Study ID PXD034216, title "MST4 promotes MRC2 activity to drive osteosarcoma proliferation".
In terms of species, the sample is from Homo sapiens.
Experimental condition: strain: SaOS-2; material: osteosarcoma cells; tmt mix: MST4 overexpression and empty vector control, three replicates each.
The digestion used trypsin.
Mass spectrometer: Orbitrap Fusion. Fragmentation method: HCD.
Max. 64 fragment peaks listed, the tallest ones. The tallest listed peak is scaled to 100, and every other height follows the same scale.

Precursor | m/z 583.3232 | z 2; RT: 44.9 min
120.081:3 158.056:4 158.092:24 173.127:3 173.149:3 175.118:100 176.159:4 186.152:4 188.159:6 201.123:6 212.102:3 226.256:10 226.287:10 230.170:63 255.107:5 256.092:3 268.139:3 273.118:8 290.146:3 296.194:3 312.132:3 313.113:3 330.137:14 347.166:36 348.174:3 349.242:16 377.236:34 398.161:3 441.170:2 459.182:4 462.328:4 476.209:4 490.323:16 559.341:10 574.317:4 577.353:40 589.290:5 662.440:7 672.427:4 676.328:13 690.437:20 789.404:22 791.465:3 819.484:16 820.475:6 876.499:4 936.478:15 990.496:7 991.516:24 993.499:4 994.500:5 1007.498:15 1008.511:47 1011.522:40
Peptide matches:
#1 (tmt)-FLSLEGDR (99%)
Modified residues: a TMT 6/10/11-plex tag on the N-terminus; Chemical formula: C49[13C]4H85N12[15N]O16; Monoisotopic mass: 1164.6342 Da; Mass error: -2.0 ppm; Explained intensity: 70%; Bond coverage: 7 of 7; From protein: Inhibitor of nuclear factor kappa-B kinase-interacting protein (IKBIP, Q70UQ0)
Fragment ions: 175.118 [y1]; 290.146 [y2]; 347.166 [y3]; 476.209 [y4]; 589.290 [y5]; 676.328 [y6]; 789.404 [y7]; 377.236 [b1]; 490.323 [b2]; 577.353 [b3]; 690.437 [b4]; 819.484 [b5]; 876.499 [b6]; 991.516 [b7]; 158.092 [y1-NH3]; 273.118 [y2-NH3]; 330.137 [y3-NH3]; 459.182 [y4-NH3]; 559.341 [b3-H2O]; 672.427 [b4-H2O]; 349.242 [a1]; 462.328 [a2]; 662.440 [a4]; 574.317 [precursor-H2O++]; 173.127 [internal LS-CO]; 201.123 [internal LS]; 120.081 [immonium F]; 230.170 [cleaved tag]